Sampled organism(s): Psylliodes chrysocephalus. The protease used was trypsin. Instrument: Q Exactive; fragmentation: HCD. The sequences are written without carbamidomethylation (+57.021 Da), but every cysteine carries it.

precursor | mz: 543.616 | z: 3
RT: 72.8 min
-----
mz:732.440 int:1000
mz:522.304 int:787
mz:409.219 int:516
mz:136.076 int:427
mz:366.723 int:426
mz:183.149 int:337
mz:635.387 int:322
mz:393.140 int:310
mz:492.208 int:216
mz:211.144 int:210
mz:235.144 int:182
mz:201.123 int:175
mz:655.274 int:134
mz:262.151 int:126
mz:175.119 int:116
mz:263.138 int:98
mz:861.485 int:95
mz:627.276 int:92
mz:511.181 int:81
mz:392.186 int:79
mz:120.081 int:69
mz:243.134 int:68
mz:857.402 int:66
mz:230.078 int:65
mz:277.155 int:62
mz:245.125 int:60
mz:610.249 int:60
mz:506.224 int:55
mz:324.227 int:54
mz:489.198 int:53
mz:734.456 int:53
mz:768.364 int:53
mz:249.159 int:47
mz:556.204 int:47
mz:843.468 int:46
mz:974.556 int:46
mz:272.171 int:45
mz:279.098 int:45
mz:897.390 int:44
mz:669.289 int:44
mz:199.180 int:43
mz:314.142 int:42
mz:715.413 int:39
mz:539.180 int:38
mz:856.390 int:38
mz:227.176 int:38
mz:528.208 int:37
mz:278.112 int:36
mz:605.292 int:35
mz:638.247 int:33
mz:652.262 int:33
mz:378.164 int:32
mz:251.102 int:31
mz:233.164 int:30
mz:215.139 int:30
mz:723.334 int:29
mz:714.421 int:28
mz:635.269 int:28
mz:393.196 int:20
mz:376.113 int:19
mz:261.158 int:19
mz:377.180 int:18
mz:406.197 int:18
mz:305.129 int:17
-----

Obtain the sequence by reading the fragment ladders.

The neutral mass of the precursor (m/z 543.616, 3+) is 1627.826 Da.

Stepping through the y ions from the C-terminus, beginning from water plus a proton (19.018):
y1 175.119: +156.101 = R
y2 262.151: +87.032 = S
y3 409.219: +147.068 = F
y4 522.304: +113.085 = L/I
y5 635.387: +113.083 = L/I
y6 732.440: +97.053 = P
y7 861.485: +129.045 = E
What remains between the final y ion and the whole peptide (MH+)? 767.35 = residues left unassigned

b ions, from the N-terminus, starting at a proton (1.007):
b2 263.138: +262.131 = possibly V + Y (order not shown)
b3 377.180: +114.042 = N
b4 492.208: +115.028 = D
b5 655.274: +163.066 = Y
b7 897.390: +242.116 = possibly E + L/I, or N + Q (order not shown)

Between the cleavages of b 655.274 and y 861.485, by the precursor mass: 113.08 = L/I

What the steps support is [262.131 Da]NDYLEPLLFSR; they leave the rest open. Any L could be I.

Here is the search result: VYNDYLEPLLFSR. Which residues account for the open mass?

VY accounts for the 262.131 gap (calc. 262.132).
Its calculated mass is 1627.825 Da, and the precursor gives 1627.826.

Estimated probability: 99%
Labelled peaks:
  732.440 y6
  522.304 y4
  409.219 y3
  136.076 Imm-Y
  366.723 y6++
  183.149 int(PL-CO)
  635.387 y5
  393.140 int(YND)
  492.208 b4
  211.144 int(PL)
  235.144 a2
  655.274 b5
  262.151 y2
  175.119 y1
  263.138 b2
  861.485 y7
  627.276 a5
  120.081 Imm-F
  243.134 int(LE)
  230.078 int(ND)
  277.155 int(YL)
  506.224 int(NDYL)
  324.227 int(PLL)
  249.159 int(YL-CO)
  556.204 int(YNDY)
  843.468 y7-H2O
  279.098 int(DY)
  897.390 b7
  199.180 int(LL-CO)
  715.413 y6-NH3
  227.176 int(LL)
  278.112 int(YN)
  638.247 b5-NH3
  251.102 int(DY-CO)
  233.164 int(LF-CO)
  215.139 int(LE-CO)
  261.158 int(LF)
  377.180 b3
  406.197 int(YLE)